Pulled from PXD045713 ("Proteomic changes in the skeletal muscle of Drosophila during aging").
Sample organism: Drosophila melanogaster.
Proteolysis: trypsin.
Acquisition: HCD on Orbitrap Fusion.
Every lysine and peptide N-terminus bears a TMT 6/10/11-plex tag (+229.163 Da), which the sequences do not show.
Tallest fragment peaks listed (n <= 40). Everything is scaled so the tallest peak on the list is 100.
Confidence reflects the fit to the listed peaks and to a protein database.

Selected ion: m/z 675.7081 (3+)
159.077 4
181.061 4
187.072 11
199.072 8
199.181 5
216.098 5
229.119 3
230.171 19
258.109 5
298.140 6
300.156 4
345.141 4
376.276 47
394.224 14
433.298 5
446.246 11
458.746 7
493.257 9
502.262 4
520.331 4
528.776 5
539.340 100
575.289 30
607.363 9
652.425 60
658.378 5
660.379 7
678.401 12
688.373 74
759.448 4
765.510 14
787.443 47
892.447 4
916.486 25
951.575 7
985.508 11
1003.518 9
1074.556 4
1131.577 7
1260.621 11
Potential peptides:
  TDELVESAGEIIYK, secure
Chemical formula: C85[13C]8H151N17[15N]2O30
Calculated monoisotopic mass: 2024.1083 Da
Precursor error: -2.9 ppm
Share of listed intensity explained: 84%
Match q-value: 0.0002
Protein match: Proteasome subunit alpha type-3 (Prosalpha7, Q9V5C6)
Organism: Drosophila melanogaster
Measured neutral mass: 2024.102 Da
Peak annotations:
| m/z | ion |
|---|---|
| 159.08 | internal SA |
| 187.07 | internal GE |
| 216.10 | internal SAG |
| 229.12 | internal VE |
| 230.17 | tag ion |
| 258.11 | internal AGE |
| 300.16 | internal GEI |
| 345.14 | internal ESAG |
| 376.28 | y1 |
| 446.25 | b2 |
| 539.34 | y2 |
| 575.29 | b3 |
| 652.43 | y3 |
| 660.38 | y10-H2O²⁺ |
| 688.37 | b4 |
| 759.45 | a5 |
| 765.51 | y4 |
| 787.44 | b5 |
| 916.49 | b6 |
| 951.58 | y6 |
| 985.51 | b7-H2O |
| 1003.52 | b7 |
| 1074.56 | b8 |
| 1131.58 | b9 |
| 1260.62 | b10 |
Likely co-fragmented peptide: WLEM[+15.9949]SINNIASSGK/3 at m/z 675.37, with y2 433.30, y3 520.33, y4 607.36, b3 658.38, y5 678.40, b5 892.45